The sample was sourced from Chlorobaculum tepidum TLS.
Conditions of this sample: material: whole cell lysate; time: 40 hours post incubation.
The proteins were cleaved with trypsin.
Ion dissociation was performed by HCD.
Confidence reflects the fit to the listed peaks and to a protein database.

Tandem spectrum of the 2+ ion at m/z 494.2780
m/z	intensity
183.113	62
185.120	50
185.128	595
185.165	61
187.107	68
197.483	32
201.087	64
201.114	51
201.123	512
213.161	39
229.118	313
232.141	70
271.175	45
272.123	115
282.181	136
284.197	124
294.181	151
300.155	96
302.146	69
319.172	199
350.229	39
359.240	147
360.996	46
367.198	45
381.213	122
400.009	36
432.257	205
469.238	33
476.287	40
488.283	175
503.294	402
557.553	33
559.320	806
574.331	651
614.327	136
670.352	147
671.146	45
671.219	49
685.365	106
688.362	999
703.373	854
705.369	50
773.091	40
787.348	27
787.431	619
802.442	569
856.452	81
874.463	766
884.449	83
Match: LSVEAEALR
Confidence: 99%
Matched intensity: 50%
Backbone bonds with an ion: 6 of 8
From protein: Molybdopterin molybdenumtransferase (moeA, Q8KCT1)
Precursor neutral mass: 986.541 Da
Order not fixed by the main ion series: A7-R9
Peak labels:
183.113: b2-H2O
187.107: int. SV
201.087: int. EA
201.123: b2
229.118: int. VE
271.175: y2-NH3
272.123: int. AEA
282.181: b3-H2O
300.155: int. VEA
359.240: y3
488.283: y4
559.320: y5
670.352: y6-H2O
688.362: y6
787.431: y7
856.452: y8-H2O
874.463: y8
Further peaks fit a co-eluting peptide: ALVEAAISGR [z=2] - b2 185.128, y2 232.141, b3 284.197, y3 319.172, y4 432.257, y5 503.294, y6 574.331, y7 703.373, y8 802.442